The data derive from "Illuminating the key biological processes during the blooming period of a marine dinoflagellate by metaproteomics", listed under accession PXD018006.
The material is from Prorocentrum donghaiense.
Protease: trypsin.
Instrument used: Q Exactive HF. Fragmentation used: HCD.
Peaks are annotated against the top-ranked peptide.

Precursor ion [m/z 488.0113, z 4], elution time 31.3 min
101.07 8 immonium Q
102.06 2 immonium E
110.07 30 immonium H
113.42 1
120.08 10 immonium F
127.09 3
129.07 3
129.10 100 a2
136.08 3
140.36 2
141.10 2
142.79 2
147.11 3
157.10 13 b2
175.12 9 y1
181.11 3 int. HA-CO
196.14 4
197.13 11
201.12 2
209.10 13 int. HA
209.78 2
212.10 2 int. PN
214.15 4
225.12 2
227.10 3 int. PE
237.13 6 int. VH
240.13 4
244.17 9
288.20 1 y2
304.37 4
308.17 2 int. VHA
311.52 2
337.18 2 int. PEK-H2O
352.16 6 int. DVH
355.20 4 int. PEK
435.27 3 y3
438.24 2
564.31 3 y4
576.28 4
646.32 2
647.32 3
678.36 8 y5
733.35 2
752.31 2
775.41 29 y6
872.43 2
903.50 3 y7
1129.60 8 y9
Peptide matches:
1) GVQIDVHAPEKPNEFLR 0.99
Molecular formula: C87H137N25O26 | Calculated mass: 1948.0167 Da | Error: -0.3 ppm | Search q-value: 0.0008 | Protein match: AAA+ ATPase domain-containing protein (PCOR1329_LOCUS67048, A0ABN9WG62) | Position in protein: 167-183 | Order not shown by the fragments: G1-V2, Q3-A8, P9-E10